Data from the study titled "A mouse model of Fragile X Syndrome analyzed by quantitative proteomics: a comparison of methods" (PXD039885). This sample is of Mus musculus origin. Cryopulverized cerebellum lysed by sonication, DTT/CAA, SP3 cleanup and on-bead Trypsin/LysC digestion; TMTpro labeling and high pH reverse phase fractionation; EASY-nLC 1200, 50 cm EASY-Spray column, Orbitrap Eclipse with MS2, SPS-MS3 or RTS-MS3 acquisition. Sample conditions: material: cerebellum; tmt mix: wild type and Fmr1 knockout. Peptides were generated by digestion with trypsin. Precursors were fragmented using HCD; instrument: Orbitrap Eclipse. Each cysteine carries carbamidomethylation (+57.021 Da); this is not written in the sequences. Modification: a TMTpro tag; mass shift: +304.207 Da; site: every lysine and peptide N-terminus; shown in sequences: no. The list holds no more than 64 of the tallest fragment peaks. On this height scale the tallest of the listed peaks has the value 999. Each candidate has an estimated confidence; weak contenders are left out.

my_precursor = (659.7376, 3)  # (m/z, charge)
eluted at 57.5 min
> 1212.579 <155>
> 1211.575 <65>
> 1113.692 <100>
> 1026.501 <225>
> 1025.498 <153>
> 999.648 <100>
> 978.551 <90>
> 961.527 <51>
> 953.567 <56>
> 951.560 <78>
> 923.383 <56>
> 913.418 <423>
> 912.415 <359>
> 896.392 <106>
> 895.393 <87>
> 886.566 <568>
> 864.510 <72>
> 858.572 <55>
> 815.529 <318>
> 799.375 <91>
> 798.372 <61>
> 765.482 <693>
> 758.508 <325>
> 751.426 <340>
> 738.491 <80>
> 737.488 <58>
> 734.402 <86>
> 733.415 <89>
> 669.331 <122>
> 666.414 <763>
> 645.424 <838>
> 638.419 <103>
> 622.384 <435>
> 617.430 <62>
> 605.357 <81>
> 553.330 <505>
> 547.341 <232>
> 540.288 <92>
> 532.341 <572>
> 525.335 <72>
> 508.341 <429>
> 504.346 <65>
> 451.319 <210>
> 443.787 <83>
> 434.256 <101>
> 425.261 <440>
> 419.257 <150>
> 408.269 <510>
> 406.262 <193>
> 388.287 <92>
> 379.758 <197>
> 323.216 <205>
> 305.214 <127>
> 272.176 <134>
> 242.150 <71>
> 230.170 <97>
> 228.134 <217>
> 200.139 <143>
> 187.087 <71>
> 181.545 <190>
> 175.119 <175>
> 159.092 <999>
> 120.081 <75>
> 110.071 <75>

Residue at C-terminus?
K, lysine.

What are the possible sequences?
NLLIGAINIENGK
How sure: confident, 99%
Close rivals: none

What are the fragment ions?
242.150,int. IGA
305.214,intact tag
419.257,b(1)
451.319,y(1)
504.346,a(2)
508.341,y(2)
532.341,b(2)
605.357,y(3)-NH3
617.430,a(3)
622.384,y(3)
645.424,b(3)
733.415,y(4)-H2O
734.402,y(4)-NH3
751.426,y(4)
758.508,b(4)
815.529,b(5)
858.572,a(6)
864.510,y(5)
886.566,b(6)
961.527,y(6)-NH3
978.551,y(6)
999.648,b(7)
1113.692,b(8)